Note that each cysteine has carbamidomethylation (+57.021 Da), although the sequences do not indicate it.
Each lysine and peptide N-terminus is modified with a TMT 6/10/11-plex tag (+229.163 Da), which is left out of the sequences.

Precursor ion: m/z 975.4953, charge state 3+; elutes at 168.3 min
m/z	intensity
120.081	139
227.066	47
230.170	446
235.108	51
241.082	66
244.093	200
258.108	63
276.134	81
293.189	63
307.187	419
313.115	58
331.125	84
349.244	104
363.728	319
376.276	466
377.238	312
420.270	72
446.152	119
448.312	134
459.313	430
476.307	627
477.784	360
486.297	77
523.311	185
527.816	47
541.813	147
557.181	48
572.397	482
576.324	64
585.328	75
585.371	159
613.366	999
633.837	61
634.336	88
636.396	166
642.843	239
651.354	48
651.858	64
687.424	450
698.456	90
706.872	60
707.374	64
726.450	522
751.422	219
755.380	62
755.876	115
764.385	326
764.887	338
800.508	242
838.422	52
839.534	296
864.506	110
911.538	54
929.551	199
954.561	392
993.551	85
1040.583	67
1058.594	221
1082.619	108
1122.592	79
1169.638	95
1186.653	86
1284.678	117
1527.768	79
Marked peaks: 120.081: F immonium; 230.170: cleaved tag; 244.093: int DQ; 258.108: int QE; 276.134: int FQ; 307.187: b3++; 313.115: int DQS-H2O; 331.125: int DQS; 349.244: a1; 363.728: b4++; 376.276: y1; 377.238: b1; 420.270: b5++; 446.152: int DQSD; 448.312: a2; 459.313: y2-CH4SO; 476.307: b2; 477.784: b6++; 523.311: y2; 541.813: b7++; 572.397: y3-CH4SO; 576.324: b8-H2O++; 585.328: b8++; 585.371: a3; 613.366: b3; 633.837: b9-H2O++; 634.336: b9-NH3++; 636.396: y3; 642.843: b9++; 687.424: y4-CH4SO; 698.456: a4; 706.872: b10++; 707.374: b10++ iso1; 726.450: b4; 751.422: y4; 755.380: b11-H2O++; 755.876: b11-NH3++; 764.385: b11++; 764.887: b11++ iso1; 800.508: y5-CH4SO; 839.534: b5; 864.506: y5; 929.551: y6-CH4SO; 954.561: b6; 993.551: y6; 1058.594: y7-CH4SO; 1082.619: b7; 1122.592: y7; 1186.653: y8-CH4SO; 1284.678: b9; 1527.768: b11
Best match: FVHLLDQSDQDFQEELDLM(ox)K - confident
Modified residues: oxidation on M19
Calculated monoisotopic mass: 2923.4679 Da
Share of listed intensity explained: 94%
Bond coverage: 18 of 19
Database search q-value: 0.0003
Source protein: Ras GTPase-activating-like protein IQGAP1 (IQGAP1, P46940)
Residues: 872-891
Organism: Homo sapiens
Order not shown by the fragments: F12-Q13

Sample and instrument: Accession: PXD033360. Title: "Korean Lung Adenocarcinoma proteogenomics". Organism: Homo sapiens. Sample details: material: lung tissue; clinical group: never-smoker lung adenocarcinoma without EGFR or ALK alteration; extract: tryptic peptides, high-pH reversed-phase fraction, global proteome; fraction: 15. Enzymatic digestion was performed using trypsin. Instrument and fragmentation method: Q Exactive, HCD.